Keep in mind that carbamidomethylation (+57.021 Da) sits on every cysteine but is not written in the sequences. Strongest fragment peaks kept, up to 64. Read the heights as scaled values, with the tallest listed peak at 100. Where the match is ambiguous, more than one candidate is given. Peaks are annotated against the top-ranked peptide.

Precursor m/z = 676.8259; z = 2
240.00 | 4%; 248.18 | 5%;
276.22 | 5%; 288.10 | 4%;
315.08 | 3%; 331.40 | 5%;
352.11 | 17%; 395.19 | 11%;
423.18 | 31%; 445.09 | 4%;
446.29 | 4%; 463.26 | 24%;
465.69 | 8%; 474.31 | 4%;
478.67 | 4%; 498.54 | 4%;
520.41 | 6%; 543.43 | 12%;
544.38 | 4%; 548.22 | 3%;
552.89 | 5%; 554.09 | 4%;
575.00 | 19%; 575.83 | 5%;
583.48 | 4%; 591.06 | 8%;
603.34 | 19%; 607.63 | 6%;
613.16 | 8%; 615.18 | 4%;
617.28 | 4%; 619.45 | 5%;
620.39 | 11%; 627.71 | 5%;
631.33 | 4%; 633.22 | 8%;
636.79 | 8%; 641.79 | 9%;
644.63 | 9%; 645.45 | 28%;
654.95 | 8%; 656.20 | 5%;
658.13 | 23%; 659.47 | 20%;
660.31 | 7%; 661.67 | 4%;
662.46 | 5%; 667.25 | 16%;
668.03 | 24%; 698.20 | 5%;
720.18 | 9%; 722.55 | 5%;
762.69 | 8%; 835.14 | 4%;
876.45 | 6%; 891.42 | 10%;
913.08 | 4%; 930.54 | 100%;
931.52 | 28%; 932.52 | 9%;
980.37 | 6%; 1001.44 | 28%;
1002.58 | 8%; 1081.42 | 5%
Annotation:
248.18 y2
463.26 y4
930.54 y8
1001.44 y9
575.00 y10++
603.34 y11++
352.11 b3
423.18 b4
520.41 b5
446.29 y4-NH3
617.28 b6-NH3
395.19 a4
668.03 precursor-H2O++
931.52 y8 M+1
1002.58 y9 M+1
Assignment: FGM(ox)APNQQTNTK (99%)
Modifications: oxidation on M3
Theoretical neutral mass: 1351.6190 Da
Error: +13.4 ppm
Share of listed intensity explained: 48%
Backbone bonds with an ion: 7 of 11
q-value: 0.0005
Observed mass: 1351.637 Da
Order taken from the database: N6-Q8, T9-N10, T11-K12

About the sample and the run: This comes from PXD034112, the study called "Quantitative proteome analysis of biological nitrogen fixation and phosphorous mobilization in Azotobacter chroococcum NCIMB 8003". Sample conditions: organism: Azotobacter chroococcum; strain: NCIMB 8003; material: cells. Cleaved with trypsin. Data were collected with CID fragmentation on Orbitrap Fusion. Fragment tolerance: 0.5 m/z.